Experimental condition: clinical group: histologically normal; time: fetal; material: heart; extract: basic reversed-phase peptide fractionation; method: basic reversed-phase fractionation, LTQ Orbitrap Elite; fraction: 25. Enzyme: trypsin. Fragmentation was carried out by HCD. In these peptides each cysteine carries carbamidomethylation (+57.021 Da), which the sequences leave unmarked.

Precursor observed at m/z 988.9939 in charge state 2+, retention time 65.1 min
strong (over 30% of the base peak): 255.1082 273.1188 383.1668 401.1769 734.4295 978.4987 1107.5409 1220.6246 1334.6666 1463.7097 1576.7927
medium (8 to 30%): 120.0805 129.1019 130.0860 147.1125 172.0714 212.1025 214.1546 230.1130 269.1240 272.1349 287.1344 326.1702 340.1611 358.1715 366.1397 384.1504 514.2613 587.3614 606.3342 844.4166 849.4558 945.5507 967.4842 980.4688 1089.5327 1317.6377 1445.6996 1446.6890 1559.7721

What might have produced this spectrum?
  (carb)-AGTQIENIEEDFRNGLK	99%

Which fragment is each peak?
147.1125	y1
587.3614	y5
734.4295	y6
849.4558	y7
978.4987	y8
1107.5409	y9
1220.6246	y10
1334.6666	y11
1463.7097	y12
1576.7927	y13
172.0714	b2
273.1188	b3
401.1769	b4
514.2613	b5
129.1019	y1-H2O
130.0860	y1-NH3
1089.5327	y9-H2O
1317.6377	y11-NH3
1445.6996	y12-H2O
1446.6890	y12-NH3
1559.7721	y13-NH3
844.4166	y14-NH3++
255.1082	b3-H2O
383.1668	b4-H2O
384.1504	b4-NH3
980.4688	prec-NH3++
212.1025	internal TQ-H2O
230.1130	internal TQ
269.1240	internal GTQ-H2O
287.1344	internal GTQ
120.0805	immonium F

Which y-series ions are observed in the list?
y1, y5, y6, y7, y8, y9, y10, y11, y12 and y13.

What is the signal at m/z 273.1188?
The ion observed at m/z 273.1188 is b3. It represents the first 3 residues (AGT), charge 1+.